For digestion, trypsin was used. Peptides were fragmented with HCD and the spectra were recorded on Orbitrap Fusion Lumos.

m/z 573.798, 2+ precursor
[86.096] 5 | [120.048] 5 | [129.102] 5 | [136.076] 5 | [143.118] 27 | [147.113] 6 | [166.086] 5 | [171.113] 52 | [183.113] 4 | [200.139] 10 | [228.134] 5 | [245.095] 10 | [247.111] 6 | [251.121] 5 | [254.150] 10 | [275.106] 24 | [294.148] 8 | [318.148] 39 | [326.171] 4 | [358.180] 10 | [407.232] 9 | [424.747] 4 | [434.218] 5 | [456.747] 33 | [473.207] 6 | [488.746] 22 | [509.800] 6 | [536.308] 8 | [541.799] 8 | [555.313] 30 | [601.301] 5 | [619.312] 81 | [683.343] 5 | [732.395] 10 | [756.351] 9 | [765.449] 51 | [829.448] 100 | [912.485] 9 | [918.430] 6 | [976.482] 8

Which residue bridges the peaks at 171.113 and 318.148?
Gap: 147.035 | Match: methionine (M) with oxidation | Residue mass: 147.035

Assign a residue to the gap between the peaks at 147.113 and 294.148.
The gap comes to 147.035. The residue that fits is methionine (M) with oxidation, residue mass 147.035.

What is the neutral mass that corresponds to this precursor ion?
M = (m/z − 1.00728) × 2 = 1145.581 Da.

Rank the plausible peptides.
{"AVM(+15.99)PLPDLM(+15.99)K": "confident, 99%"}

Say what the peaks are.
| m/z | ion |
|---|---|
| 86.096 | immonium L/I |
| 129.102 | y1-H2O |
| 143.118 | a2 |
| 147.113 | y1 |
| 171.113 | b2 |
| 245.095 | int(M(+15.99)P) |
| 247.111 | int(VM(+15.99)) |
| 254.150 | b3-CH4SO |
| 294.148 | y2 |
| 318.148 | b3 |
| 326.171 | int(LPD) |
| 358.180 | int(M(+15.99)PL) |
| 407.232 | y3 |
| 456.747 | y8-CH4SO++ |
| 473.207 | int(PDLM(+15.99)) |
| 488.746 | y8++ |
| 536.308 | int(PLPDL) |
| 541.799 | precursor-CH4SO++ |
| 555.313 | y5-CH4SO |
| 601.301 | y5-H2O |
| 619.312 | y5 |
| 683.343 | int(PLPDLM(+15.99)) |
| 732.395 | y6 |
| 765.449 | y7-CH4SO |
| 829.448 | y7 |
| 912.485 | y8-CH4SO |
| 976.482 | y8 |

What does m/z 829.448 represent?
The signal at m/z 829.448 is annotated y7: the last 7 residues (PLPDLMK), charge 1+.